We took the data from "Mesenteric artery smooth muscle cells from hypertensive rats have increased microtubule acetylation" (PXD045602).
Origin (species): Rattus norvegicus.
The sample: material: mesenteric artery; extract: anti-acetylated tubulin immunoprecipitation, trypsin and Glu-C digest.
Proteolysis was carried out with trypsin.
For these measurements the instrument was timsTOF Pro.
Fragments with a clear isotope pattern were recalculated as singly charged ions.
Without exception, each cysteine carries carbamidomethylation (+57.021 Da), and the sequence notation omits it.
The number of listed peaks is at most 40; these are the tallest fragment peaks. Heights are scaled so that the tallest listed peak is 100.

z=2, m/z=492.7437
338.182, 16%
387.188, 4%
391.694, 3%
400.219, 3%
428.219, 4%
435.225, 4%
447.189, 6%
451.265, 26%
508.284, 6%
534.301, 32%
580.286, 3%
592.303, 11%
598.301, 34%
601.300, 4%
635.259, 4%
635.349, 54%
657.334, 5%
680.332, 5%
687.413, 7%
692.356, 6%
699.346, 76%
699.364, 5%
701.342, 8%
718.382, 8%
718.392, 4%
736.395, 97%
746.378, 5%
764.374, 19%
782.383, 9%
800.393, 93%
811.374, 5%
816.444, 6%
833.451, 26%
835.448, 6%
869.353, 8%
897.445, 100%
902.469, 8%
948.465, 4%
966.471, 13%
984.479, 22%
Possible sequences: {"SPTTM(ox)IYR": "99%"}
PTMs: oxidation on M5
Theoretical neutral mass: 983.4746 Da
Error: -1.8 ppm
Share of listed intensity explained: 79%
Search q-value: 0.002
Peak annotations: y2 338.182 | b4 387.188 | y6-18^2+ 391.694 | internal PTTM(ox) 447.189 | y3 451.265 | y4-64 534.301 | y4-18 580.286 | y4 598.301 | y5-64 635.349 | y5 699.346 | y6-64 736.395 | y6-18 782.383 | y6 800.393 | y7-64 833.451 | y7 897.445 | precursor 984.479